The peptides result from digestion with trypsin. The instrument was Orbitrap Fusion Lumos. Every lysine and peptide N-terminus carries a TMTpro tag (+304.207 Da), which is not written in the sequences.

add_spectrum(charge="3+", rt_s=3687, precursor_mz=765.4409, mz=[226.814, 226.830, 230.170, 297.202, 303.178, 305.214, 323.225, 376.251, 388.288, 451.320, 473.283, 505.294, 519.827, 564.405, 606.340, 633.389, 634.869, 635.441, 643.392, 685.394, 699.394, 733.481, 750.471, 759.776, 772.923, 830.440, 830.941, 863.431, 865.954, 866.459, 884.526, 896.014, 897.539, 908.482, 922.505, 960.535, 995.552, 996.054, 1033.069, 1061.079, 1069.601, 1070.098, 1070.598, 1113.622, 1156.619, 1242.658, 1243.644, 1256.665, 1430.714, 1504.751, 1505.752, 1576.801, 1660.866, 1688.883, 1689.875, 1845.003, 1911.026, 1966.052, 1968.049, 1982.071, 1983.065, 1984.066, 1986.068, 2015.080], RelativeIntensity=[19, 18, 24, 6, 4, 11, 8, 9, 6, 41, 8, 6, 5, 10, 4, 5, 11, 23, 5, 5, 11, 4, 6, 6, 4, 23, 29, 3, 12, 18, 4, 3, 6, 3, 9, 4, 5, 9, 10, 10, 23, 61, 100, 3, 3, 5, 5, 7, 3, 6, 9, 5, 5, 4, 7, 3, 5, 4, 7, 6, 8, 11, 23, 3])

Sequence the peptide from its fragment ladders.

The neutral mass of the precursor (m/z 765.4409, 3+) is 2293.301 Da.

y series (read from the C-terminus; start 19.018, water plus a proton):
y1 451.320: +432.302 = K(+304.21)
y2 564.405: +113.085 = L/I
y3 635.441: +71.036 = A
y4 750.471: +115.030 = D
y5 897.539: +147.068 = F
y(n) 1256.665: +359.126 = residues left unassigned
From the last y ion to the intact peptide (MH+): 1037.64 = residues left unassigned

Reading the b ions from the N-terminus, with a proton (1.007) as the start:
b1 376.251: +375.244 = A with the terminal +304.21
b2 505.294: +129.043 = a mass that would fit E
b3 606.340: +101.046 = T

Given the precursor mass, the b ion at 606.340 and the y ion at 1256.665 break bonds that are 432.31 apart: K(+304.21)

Partial sequence: A[gap 129.043]TK[gap 359.126]FDALK. L = Leu or Ile.

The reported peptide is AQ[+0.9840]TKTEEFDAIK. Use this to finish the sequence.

Gap 129.043 -> Q[+0.9840] (129.043)
Gap 359.126 -> TEE (359.133)
The peptide's calculated mass is 2293.299 Da.

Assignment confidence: high, 99%
Assignments: {"y(1)": 451.320, "b(9)++ M+1": 830.941, "b(9)++": 830.440, "y(3)": 635.441, "b(10)++ M+1": 866.459, "b(10)++": 865.954, "whole tag": 305.214, "b(7)++": 699.394, "b(6)++": 634.869, "y(2)": 564.405, "b(11)++": 922.505, "b(1)": 376.251, "y(8)": 1256.665, "b(2)": 505.294, "y(5)": 897.539, "precursor-NH3+++": 759.776, "y(4)": 750.471, "b(4)++": 519.827, "b(3)": 606.340, "b(8)++": 772.923}